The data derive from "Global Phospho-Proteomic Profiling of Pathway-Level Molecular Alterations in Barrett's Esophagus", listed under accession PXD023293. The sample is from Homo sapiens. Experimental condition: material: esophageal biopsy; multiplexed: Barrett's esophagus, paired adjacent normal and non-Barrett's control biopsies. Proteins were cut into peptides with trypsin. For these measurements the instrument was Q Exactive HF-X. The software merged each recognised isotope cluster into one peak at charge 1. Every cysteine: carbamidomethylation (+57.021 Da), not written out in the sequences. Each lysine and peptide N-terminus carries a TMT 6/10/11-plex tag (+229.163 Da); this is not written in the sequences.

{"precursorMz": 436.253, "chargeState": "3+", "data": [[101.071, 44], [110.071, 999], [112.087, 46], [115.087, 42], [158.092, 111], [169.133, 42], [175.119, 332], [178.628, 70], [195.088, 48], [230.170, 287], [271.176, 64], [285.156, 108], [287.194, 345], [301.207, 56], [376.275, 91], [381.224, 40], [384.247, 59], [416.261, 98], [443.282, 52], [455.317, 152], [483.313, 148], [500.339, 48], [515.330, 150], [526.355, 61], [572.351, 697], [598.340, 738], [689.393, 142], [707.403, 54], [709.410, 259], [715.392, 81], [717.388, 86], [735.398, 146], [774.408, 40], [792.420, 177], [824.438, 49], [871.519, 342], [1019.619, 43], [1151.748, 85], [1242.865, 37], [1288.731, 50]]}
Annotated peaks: 175.119 y1+; 416.261 y3+; 515.330 y4+; 572.351 y5+; 709.410 y6+; 824.438 y7+; 287.194 b1+; 384.247 b2+; 483.313 b3+; 598.340 b4+; 735.398 b5+; 792.420 b6+; 158.092 y1-NH3+; 271.176 y2-NH3+; 717.388 b5-H2O+; 774.408 b6-H2O+; 455.317 a3+; 707.403 a5+; 195.088 internal-HG; 285.156 internal-GVQ; 101.071 Imm-Q; 110.071 Imm-H; 112.087 Imm-R-NH3; 230.170 tag ion
Candidate: GPVDHGVQIR
Estimated probability: 0.99
Runners-up: none in contention
Mods: only the fixed ones
Theoretical neutral mass: 1305.7356 Da
Bonds covered: 8 of 9
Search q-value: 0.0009
Protein's organism: Homo sapiens
Observed mass: 1305.737 Da
Order not shown by the fragments: Q8-I9